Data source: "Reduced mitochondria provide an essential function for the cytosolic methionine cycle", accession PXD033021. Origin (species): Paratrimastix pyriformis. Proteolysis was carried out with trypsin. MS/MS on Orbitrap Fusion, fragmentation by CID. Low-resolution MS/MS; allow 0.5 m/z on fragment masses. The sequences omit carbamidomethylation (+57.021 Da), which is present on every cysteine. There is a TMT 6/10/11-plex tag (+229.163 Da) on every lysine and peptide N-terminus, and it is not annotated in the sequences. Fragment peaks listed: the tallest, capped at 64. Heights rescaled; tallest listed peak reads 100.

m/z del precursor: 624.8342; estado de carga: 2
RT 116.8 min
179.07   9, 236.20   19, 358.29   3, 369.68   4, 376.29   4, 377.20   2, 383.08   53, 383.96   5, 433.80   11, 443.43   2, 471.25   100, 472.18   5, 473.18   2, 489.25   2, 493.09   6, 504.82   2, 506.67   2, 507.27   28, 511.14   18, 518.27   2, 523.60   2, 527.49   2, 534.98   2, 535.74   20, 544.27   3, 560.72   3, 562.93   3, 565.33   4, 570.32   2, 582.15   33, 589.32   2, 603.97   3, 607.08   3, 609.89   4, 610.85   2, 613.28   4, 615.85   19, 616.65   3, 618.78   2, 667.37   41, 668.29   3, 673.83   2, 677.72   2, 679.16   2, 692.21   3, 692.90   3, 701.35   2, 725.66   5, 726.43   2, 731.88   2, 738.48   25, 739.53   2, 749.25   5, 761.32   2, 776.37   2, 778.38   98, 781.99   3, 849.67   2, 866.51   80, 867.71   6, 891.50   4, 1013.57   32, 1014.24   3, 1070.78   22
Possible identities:
1) GAIPVAQFGC | 99%
Mods: only the fixed ones; Explained intensity: 78%; Bond coverage: 7 of 9; Taxon: Paratrimastix pyriformis; Neutral mass: 1247.654 Da; Peptide ends: one end was not made by the enzyme
Labelled peaks: 179.07 y1; 236.20 y2; 383.08 y3; 511.14 y4; 582.15 y5; 778.38 y7; 891.50 y8; 358.29 b2; 471.25 b3; 667.37 b5; 738.48 b6; 866.51 b7; 1013.57 b8; 1070.78 b9; 493.09 y4-H2O; 761.32 y7-NH3; 615.85 precursor-H2O^2+; 383.96 y3 13C; 472.18 b3 13C; 668.29 b5 13C; 739.53 b6 13C; 867.71 b7 13C